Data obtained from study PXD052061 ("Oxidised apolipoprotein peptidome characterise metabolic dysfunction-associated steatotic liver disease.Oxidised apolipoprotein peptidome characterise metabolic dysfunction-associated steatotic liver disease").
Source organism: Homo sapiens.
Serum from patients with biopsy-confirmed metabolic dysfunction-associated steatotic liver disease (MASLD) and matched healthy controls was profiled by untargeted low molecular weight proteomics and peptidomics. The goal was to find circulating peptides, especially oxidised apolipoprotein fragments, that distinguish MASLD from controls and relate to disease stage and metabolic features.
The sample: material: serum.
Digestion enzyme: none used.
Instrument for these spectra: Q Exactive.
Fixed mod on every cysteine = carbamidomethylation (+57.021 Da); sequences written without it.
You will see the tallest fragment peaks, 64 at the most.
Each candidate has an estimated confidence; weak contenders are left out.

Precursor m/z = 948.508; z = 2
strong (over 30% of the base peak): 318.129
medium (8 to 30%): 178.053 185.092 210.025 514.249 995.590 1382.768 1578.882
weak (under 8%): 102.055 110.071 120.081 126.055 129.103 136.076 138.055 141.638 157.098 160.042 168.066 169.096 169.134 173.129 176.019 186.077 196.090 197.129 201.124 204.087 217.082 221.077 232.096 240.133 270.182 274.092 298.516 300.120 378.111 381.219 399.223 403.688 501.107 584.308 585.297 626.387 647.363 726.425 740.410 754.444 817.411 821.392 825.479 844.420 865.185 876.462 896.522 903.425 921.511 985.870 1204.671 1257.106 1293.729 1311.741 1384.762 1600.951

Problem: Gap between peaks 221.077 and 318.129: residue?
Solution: The two peaks differ by 97.052; this matches proline (P), residue mass 97.053.

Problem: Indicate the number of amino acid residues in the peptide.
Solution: A total of 20 residues.

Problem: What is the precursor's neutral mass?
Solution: With 1.00728 as the proton mass, (m/z − 1.00728) × 2 = 1895.001 Da.

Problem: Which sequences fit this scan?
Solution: GLVEKVQAAVGTSAAPVPSD (prob. 0.99)

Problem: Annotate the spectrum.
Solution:
ion	m/z
y(2)	221.077
y(3)	318.129
y(5)	514.249
y(6)	585.297
b(3)	270.182
b(4)	399.223
b(6)	626.387
b(7)	754.444
b(8)	825.479
b(9)	896.522
b(10)	995.590
b(14)	1311.741
b(15)	1382.768
b(16)^2+	740.410
b(17)	1578.882
y(3)-18	300.120
b(4)-18	381.219
b(14)-18	1293.729
b(14)-18^2+	647.363
int VG-28	129.103
int VG	157.098
int AP	169.096
int PV-28	169.134
int PS	185.092
int PV	197.129
int AAP	240.133
imm E	102.055

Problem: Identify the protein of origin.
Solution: Apolipoprotein E (APOE, P02649), residues 296 to 315.

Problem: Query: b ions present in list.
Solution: b3, b4, b6, b7, b8, b9, b10, b14, b15, b16 and b17.